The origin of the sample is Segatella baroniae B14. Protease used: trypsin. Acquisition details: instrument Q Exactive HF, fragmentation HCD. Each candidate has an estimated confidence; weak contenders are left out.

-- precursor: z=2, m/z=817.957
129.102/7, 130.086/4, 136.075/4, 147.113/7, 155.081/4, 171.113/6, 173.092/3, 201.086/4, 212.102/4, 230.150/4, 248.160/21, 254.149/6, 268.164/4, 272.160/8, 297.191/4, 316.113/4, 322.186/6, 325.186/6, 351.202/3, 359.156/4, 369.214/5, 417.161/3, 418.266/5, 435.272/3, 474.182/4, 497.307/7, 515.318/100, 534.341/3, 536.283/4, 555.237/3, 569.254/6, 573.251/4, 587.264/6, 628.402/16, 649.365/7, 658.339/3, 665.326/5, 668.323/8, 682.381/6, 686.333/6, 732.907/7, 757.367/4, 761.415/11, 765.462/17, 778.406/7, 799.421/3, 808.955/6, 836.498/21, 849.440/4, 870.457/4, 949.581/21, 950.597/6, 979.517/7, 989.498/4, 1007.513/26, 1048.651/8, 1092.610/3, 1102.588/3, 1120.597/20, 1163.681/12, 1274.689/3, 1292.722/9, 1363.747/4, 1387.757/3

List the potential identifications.
IGTAEDVLAHIPGITK, confident

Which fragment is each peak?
{"y1": 147.11, "y2": 248.16, "y4": 418.27, "y5": 515.32, "y6": 628.40, "y7": 765.46, "y8": 836.50, "y9": 949.58, "y10": 1048.65, "y11": 1163.68, "y12": 1292.72, "y13": 1363.75, "y13++": 682.38, "y14++": 732.91, "y15++": 761.42, "b2": 171.11, "b3": 272.16, "b6": 587.26, "b7": 686.33, "b8": 799.42, "b9": 870.46, "b10": 1007.51, "b11": 1120.60, "b14": 1387.76, "y1-H2O": 129.10, "y1-NH3": 130.09, "y2-H2O": 230.15, "y5-H2O": 497.31, "b3-H2O": 254.15, "b4-H2O": 325.19, "b6-H2O": 569.25, "b7-H2O": 668.32, "b10-H2O": 989.50, "b11-H2O": 1102.59, "a7": 658.34, "a10": 979.52, "a11": 1092.61, "parent-H2O++": 808.96, "internal PG": 155.08, "internal TA": 173.09, "internal AE": 201.09, "internal IPG": 268.16, "internal AED": 316.11, "internal LAH": 322.19, "internal GTAE": 359.16, "internal PGIT": 369.21, "internal TAED": 417.16, "internal LAHI": 435.27}

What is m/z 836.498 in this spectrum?
The signal at m/z 836.498 is annotated y8: the last 8 residues (AHIPGITK), charge 1+.